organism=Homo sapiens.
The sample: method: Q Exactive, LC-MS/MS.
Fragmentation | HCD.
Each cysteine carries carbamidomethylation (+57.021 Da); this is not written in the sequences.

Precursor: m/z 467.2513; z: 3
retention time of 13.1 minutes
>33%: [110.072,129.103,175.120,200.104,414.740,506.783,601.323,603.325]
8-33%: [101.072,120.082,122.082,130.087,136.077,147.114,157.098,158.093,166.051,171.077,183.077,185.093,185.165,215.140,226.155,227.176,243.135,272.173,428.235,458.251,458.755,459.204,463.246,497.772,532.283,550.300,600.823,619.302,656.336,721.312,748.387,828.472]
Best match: AQTSPSPKAGAATGR (very strong)
Modified residues: none; Elemental formula: C57H98N20O21; Theoretical neutral mass: 1398.7215 Da; Precursor error: +7.5 ppm; Matched intensity: 54%; Protein: ATP synthase F(1) complex subunit beta, mitochondrial (ATP5F1B, P06576); Neutral mass: 1398.732 Da; Stretches of unproven order: A1-Q2, P7-K8, A11-G14
Assigned peaks:
y1	175.12
y6	532.28
y7	603.33
y9	828.47
y9++	414.74
y10++	458.25
y11++	506.78
y12++	550.30
y13++	600.82
b2	200.10
b10++	463.25
y1-NH3	158.09
y11-H2O++	497.77
y14-NH3++	656.34
b2-NH3	183.08
internal SP-CO	157.10
internal SP	185.09
internal PK	226.16
imm Q	101.07
y10++ M+1	458.76
y13++ M+1	601.32